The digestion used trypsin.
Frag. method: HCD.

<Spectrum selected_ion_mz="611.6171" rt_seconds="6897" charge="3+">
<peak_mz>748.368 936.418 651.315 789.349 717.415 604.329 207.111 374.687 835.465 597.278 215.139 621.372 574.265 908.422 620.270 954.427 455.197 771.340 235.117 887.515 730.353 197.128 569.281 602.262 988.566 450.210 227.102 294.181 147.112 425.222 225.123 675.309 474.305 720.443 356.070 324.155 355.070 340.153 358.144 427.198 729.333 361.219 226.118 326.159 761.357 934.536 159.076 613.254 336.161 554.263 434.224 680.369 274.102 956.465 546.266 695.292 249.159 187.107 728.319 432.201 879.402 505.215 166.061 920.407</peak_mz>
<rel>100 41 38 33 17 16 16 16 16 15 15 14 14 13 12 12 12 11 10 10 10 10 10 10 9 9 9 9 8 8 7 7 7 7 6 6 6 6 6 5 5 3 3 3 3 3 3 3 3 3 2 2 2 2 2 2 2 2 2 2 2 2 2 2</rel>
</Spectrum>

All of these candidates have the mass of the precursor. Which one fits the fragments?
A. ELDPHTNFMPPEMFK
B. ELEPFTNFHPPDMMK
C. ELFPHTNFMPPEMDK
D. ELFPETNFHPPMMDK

(A)

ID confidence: 99%
Peak annotations: y1 = 147.112; a2 = 215.139; b2-H2O = 225.123; internal-PE = 227.102; internal-PH = 235.117; y2 = 294.181; internal-PPE = 324.155; y5²⁺ = 326.159; b3-H2O = 340.153; internal-PEM = 358.144; y6²⁺ = 374.687; y3 = 425.222; internal-PHTN = 450.210; internal-MPPE = 455.197; y4 = 554.263; b5-H2O = 574.265; internal-PHTNF = 597.278; internal-PPEMF = 602.262; y5 = 651.315; b6-H2O = 675.309; internal-PHTNFM = 728.319; y12-H2O²⁺ = 729.333; y6-H2O = 730.353; y6 = 748.368; b7-H2O = 789.349; y7 = 879.402; b8-H2O = 936.418; b8 = 954.427
Another precursor seems to contribute: SFTGILGLEGTK/2 at m/z 611.84, with y4 = 434.224; y6 = 604.329; y7 = 717.415; y9 = 887.515; y10 = 988.566